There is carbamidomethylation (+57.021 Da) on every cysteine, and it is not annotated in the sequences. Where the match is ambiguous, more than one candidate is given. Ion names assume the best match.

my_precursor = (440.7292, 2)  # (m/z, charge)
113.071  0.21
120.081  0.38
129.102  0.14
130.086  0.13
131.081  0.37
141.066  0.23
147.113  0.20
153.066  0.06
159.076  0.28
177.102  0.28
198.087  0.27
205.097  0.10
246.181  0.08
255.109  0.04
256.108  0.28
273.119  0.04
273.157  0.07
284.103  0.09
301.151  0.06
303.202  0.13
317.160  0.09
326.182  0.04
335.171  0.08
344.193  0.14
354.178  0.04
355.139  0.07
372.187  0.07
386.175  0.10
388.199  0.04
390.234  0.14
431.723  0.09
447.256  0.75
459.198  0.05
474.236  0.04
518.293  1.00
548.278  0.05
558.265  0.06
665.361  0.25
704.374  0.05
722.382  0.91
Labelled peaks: imm(F) 120.081; y1-H2O 129.102; y1-NH3 130.086; a2 131.081; b2-H2O 141.066; y1 147.113; b2 159.076; int(GF-CO) 177.102; b3-H2O 198.087; int(GF) 205.097; y2 246.181; int(AGSG) 273.119; int(GSGV) 301.151; y3 303.202; y4 390.234; precursor-H2O^2+ 431.723; y5 447.256; y6 518.293; y7 665.361; y8-H2O 704.374; y8 722.382
Assignment: GTGFAGSGVK
How sure: near certain
Theoretical neutral mass: 879.4450 Da
Precursor mass error: -1.3 ppm
Matched intensity: 78%
Bonds covered: 8 of 9
Protein: Nitric oxide synthase-interacting protein (NOSIP, Q9Y314)
Protein's organism: Homo sapiens
Observed mass: 879.444 Da
Order not fixed by the main ion series: G1-T2

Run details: The sample derives from Homo sapiens. Fragmentation mode: HCD.